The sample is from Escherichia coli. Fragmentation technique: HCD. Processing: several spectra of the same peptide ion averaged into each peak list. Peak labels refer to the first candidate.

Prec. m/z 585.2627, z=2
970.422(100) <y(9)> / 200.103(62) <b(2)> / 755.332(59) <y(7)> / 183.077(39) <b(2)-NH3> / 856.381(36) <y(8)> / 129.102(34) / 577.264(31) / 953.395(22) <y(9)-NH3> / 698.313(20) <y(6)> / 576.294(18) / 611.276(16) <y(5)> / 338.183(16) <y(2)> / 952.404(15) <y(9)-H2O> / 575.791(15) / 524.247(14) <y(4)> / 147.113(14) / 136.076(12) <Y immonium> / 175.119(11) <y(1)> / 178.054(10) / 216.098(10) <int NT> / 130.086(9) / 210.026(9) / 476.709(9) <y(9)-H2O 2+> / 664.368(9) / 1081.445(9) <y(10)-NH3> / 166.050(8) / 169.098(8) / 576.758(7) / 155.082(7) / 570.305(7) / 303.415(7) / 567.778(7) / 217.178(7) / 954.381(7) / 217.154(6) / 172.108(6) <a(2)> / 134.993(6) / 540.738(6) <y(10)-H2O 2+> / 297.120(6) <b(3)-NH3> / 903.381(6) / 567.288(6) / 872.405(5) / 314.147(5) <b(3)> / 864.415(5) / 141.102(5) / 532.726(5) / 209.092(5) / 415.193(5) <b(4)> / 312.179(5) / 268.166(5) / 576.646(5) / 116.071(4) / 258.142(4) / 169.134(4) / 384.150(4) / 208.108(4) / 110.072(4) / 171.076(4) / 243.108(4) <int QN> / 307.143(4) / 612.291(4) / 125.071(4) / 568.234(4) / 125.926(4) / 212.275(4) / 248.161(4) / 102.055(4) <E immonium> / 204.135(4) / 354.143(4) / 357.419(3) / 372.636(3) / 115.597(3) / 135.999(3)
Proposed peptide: AQNTGSSGEYR, probability 99%
Chemical formula: C46H72N16O20
Order not shown by the fragments: A1-Q2, G8-E9